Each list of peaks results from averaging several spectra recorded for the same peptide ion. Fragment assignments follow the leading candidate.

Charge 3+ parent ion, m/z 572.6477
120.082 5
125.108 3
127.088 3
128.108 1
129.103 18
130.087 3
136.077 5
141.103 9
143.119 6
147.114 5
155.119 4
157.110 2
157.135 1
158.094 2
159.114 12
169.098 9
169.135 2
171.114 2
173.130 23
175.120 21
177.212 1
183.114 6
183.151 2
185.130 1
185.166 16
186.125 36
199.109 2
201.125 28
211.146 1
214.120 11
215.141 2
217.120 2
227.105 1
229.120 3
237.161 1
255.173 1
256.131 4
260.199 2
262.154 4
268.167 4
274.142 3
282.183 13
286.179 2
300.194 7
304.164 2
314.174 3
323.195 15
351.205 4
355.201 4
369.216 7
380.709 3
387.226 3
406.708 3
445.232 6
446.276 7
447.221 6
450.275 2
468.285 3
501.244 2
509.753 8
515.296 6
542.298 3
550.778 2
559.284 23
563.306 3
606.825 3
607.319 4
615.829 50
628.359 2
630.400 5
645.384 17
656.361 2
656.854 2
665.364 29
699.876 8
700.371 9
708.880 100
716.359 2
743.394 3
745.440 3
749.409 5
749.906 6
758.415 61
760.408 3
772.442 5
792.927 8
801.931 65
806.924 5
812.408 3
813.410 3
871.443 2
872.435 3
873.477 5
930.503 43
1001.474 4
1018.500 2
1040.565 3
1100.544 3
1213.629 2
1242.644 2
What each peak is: y1 +R at 175.120; y2 +E at 304.164; y5 +GKR at 645.384; y5^2+ at 323.195; y6 +D at 760.408; y6^2+ at 380.709; y7^2+ +E at 445.232; y8 +E at 1018.500; y8^2+ at 509.753; y9^2+ +V at 559.284; y10^2+ +L at 615.829; y11^2+ +V at 665.364; y12^2+ +S at 708.880; y13^2+ +V at 758.415; y14^2+ +S at 801.931; b2 +LS at 201.125; b3 +V at 300.194; b4 +S at 387.226; y1-18 at 157.110; y1-17 at 158.094; y5-17 at 628.359; y7-18 at 871.443; y7-17 at 872.435; y8-17 at 1001.474; y8-17^2+ at 501.244; y9-17 at 1100.544; y9-17^2+ at 550.778; y10-17 at 1213.629; y10-18^2+ at 606.825; y10-17^2+ at 607.319; y11-18^2+ at 656.361; y11-17^2+ at 656.854; y12-18^2+ at 699.876; y12-17^2+ at 700.371; y13-18^2+ at 749.409; y13-17^2+ at 749.906; y14-18^2+ at 792.927; b2-18 at 183.114; b3-18 at 282.183; b4-18 at 369.216; b5-18 at 468.285; a2 at 173.130; int. GK at 186.125; int. VE at 229.120; int. SVS-18 at 256.131; int. VSV-18 at 268.167; int. SVS at 274.142; int. VSV at 286.179
ID: LSVSVLVEEDGKRER
ID confidence: firm, 99%
Other possibilities: none close
Modifications: none
Formula: C72H126N22O26
Cleavages seen: 12 of 14
Species: Escherichia coli
Stretches of unproven order: G11-R13

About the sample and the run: Biological source: Escherichia coli. The spectra were recorded with HCD fragmentation.